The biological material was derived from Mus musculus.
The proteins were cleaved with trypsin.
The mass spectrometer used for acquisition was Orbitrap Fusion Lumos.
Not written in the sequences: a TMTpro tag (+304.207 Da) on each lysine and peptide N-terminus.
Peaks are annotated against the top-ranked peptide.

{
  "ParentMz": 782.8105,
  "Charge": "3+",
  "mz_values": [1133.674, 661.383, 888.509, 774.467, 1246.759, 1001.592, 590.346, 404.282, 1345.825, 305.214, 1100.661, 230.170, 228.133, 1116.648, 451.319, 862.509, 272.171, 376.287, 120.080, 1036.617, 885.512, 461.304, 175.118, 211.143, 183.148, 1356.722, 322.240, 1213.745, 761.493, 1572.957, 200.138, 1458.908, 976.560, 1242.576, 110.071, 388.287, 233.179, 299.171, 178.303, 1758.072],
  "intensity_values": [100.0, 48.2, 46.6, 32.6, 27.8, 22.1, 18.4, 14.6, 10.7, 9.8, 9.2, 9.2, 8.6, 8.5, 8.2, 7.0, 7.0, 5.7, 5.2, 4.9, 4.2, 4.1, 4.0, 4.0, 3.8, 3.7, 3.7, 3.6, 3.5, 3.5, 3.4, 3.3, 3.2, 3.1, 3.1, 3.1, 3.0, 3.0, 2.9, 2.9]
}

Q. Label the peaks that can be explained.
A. 175.118 is y1; 272.171 is y2; 761.493 is y4; 1036.617 is y6; 1133.674 is y7; 1246.759 is y8; 1345.825 is y9; 1458.908 is y10; 1572.957 is y11; 404.282 is b1; 461.304 is b2; 590.346 is b3; 661.383 is b4; 774.467 is b5; 888.509 is b6; 1001.592 is b7; 1100.661 is b8; 1213.745 is b9; 1116.648 is y7-17; 376.287 is a1; 183.148 is IP-28 internal; 200.138 is LN-28 internal; 211.143 is IP internal; 228.133 is LN internal; 299.171 is ALN internal; 862.509 is PFQGK internal; 120.080 is immonium F; 305.214 is cleaved tag

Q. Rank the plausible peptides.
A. VGEALNLVIPFQGKPR
Estimated confidence: firm, 99%

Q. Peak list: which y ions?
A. y1, y2, y4, y6, y7, y8, y9, y10 and y11.